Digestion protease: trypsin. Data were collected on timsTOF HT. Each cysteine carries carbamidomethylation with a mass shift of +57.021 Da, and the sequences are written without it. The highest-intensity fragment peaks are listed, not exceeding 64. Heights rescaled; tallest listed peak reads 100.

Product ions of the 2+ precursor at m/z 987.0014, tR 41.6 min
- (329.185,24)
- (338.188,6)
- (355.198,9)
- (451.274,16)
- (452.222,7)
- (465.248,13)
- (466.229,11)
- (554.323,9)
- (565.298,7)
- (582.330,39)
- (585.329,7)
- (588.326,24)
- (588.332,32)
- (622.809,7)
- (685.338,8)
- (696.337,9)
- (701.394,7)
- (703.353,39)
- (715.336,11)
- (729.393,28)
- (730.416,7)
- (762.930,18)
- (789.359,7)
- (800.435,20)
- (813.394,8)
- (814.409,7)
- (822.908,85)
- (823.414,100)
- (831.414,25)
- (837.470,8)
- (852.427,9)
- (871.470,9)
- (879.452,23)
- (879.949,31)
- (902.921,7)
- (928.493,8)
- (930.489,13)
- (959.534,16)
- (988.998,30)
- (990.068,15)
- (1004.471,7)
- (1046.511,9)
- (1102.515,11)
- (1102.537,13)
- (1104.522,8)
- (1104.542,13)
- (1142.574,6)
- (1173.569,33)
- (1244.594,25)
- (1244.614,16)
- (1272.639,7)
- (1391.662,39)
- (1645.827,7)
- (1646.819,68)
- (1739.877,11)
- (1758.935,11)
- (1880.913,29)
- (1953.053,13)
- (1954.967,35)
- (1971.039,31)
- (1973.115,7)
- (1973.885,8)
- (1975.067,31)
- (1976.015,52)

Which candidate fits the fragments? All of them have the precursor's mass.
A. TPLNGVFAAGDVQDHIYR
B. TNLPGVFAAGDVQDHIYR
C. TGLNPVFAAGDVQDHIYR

Answer: B

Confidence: 99%
Marked peaks: y2 +YR 338.188; y3 +I 451.274; y4 +H 588.326; y5 +D 703.353; y6 +Q 831.414; y7 +V 930.489; y9 +GD 1102.537; y10 +A 1173.569; y11 +A 1244.594; y11++ 622.809; y12 +F 1391.662; y12++ 696.337; y15++ +PGV 822.908; y16++ +L 879.452; b3 +TNL 329.185; b6 +PGV 582.330; b7 +F 729.393; b8 +A 800.435; b9 +A 871.470; b10 +G 928.493; b12 +DV 1142.574; y5-H2O 685.338; y6-H2O 813.394; y15-NH3++ 814.409; y16-H2O 1739.877; b5-H2O 465.248; b5-NH3 466.229; b6-NH3 565.298; y15++ iso1 823.414; y16++ iso1 879.949